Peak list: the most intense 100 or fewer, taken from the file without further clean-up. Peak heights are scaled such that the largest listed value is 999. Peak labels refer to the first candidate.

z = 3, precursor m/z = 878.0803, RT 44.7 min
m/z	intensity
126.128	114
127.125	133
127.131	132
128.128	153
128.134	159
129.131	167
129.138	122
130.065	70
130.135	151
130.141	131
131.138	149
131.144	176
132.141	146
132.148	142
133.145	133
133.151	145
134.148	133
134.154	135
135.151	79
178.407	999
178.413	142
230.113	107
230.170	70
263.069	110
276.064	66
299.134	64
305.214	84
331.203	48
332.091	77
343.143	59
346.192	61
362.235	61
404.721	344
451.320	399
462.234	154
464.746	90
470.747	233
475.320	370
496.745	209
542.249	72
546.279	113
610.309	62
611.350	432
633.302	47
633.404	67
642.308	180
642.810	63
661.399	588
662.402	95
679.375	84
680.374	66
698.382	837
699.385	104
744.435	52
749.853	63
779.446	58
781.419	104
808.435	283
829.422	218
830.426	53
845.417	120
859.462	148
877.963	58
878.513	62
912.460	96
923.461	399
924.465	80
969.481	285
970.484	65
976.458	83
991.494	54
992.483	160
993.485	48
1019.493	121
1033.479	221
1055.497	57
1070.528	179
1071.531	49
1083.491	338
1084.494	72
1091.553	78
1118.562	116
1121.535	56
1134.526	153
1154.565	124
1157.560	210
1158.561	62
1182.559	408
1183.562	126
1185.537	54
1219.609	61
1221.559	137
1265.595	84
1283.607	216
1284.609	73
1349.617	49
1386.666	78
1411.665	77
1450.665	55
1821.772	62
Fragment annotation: [(698.38, "y3"), (661.40, "b3"), (611.35, "y2"), (1182.56, "b7"), (923.46, "b5"), (451.32, "y1"), (475.32, "b2"), (1083.49, "b6"), (969.48, "y6-CH4SO"), (808.44, "b4"), (1033.48, "y6"), (1283.61, "b8"), (1157.56, "y8-CH4SO"), (1070.53, "y7-CH4SO"), (131.14, "tag reporter"), (129.13, "tag reporter"), (128.13, "tag reporter"), (128.13, "tag reporter"), (1134.53, "y7"), (130.14, "tag reporter"), (131.14, "tag reporter"), (859.46, "b5-CH4SO"), (132.14, "tag reporter"), (133.15, "tag reporter"), (132.15, "tag reporter"), (1221.56, "y8"), (134.15, "tag reporter"), (133.15, "tag reporter"), (127.13, "tag reporter"), (134.15, "tag reporter"), (127.13, "tag reporter"), (130.14, "tag reporter"), (1183.56, "b7 13C"), (1154.57, "a7"), (129.14, "tag reporter"), (1019.49, "b6-CH4SO"), (845.42, "y4"), (1118.56, "b7-CH4SO"), (126.13, "tag reporter"), (263.07, "internal-M[Oxidation]D"), (230.11, "internal-TQ"), (781.42, "y4-CH4SO"), (699.39, "y3 13C"), (912.46, "y5-CH4SO"), (662.40, "b3 13C"), (1265.60, "b8-H2O"), (305.21, "tag ion"), (976.46, "y5"), (924.47, "b5 13C"), (135.15, "tag reporter"), (1386.67, "y10-CH4SO"), (1411.67, "b9"), (1284.61, "b8 13C"), (1084.49, "b6 13C"), (633.40, "a3"), (680.37, "y3-H2O"), (276.06, "internal-DC[Carbamidomethyl]"), (970.48, "y6-CH4SO 13C"), (1158.56, "y8-CH4SO 13C"), (1219.61, "b8-CH4SO"), (362.24, "b1"), (1055.50, "a6"), (1450.67, "y10"), (744.44, "b4-CH4SO"), (1349.62, "y9"), (1071.53, "y7-CH4SO 13C")]
Likeliest peptide: [TMTpro]-GLWM[Oxidation]DC[Carbamidomethyl]VTQSTGMM[Oxidation]SC[Carbamidomethyl]K[TMTpro]
Certainty: moderate
Could also be: [TMTpro]-GLWM[Oxidation]DC[Carbamidomethyl]VTQSTGM[Oxidation]MSC[Carbamidomethyl]K[TMTpro] (very low)
Too few site-determining ions to place the modification firmly.
Species: Homo sapiens; Precursor neutral mass: 2631.219 Da

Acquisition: Taxon: Homo sapiens. The sample: strain: HCT116; material: cell lysate; extract: soluble fraction after 48-58 °C heat gradient; multiplexed treatments: water control, O-acetyl-ADP-ribose, ADP-ribose, nicotinamide, NAD, AMP (1 mM each). Proteolytic enzyme: trypsin. Mass spectrometer: Orbitrap Fusion Lumos. Fragmentation method: HCD.